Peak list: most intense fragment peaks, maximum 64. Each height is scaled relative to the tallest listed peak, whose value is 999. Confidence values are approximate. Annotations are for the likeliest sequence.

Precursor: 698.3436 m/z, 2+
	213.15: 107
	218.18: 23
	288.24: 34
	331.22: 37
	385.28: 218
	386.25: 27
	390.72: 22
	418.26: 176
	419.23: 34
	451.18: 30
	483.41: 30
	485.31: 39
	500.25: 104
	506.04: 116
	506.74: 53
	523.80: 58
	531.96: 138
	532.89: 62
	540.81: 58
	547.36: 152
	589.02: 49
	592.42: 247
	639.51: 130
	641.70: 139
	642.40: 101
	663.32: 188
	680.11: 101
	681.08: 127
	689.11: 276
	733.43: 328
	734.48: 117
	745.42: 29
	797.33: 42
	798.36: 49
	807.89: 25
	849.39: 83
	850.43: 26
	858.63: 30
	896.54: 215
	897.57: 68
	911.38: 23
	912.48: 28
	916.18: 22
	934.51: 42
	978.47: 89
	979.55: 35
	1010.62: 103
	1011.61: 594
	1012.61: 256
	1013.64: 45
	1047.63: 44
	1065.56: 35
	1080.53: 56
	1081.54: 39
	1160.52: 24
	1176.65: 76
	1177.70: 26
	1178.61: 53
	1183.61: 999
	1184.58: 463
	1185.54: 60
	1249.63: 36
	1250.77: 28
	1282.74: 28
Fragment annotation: y2 (218.18), y3 (331.22), y4 (418.26), y5 (547.36), y6 (733.43), y7 (896.54), y8 (1011.61), y9 (1183.61), y9²⁺ (592.42), y10 (1282.74), y10²⁺ (641.70), b2 (213.15), b3 (385.28), b4 (500.25), b5 (663.32), b6 (849.39), b7 (978.47), b8 (1065.56), b9 (1178.61), b10 (1249.63), b8-H2O (1047.63), b9-H2O (1160.52), b3 isotope (386.25), y4 isotope (419.23), y6 isotope (734.48), b6 isotope (850.43), y7 isotope (897.57), b7 isotope (979.55), y8 isotope (1012.61), y9 isotope (1184.58), b10 isotope (1250.77)
Proposed sequence: IVD(+57.02)DYWESLAK (fairly confident, 90%)
Calculated mass: 1394.6718 Da | Error: +0.6 ppm | Explained intensity: 70% | Backbone bonds with an ion: 10 of 10 | Protein: SWI/SNF global transcription activator complex subunit SWP82 (SWP82, P43554) | Position in protein: 206-216 | Measured neutral mass: 1394.673 Da

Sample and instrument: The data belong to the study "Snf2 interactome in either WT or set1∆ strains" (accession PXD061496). Organism of origin: Saccharomyces cerevisiae. Experimental condition: material: Snf2-GFP affinity purification; extract: GFP nanobody pull-down, in-gel trypsin digest. Protease: trypsin. Run on Orbitrap Fusion. Expect fragment mass errors of up to 0.5 m/z.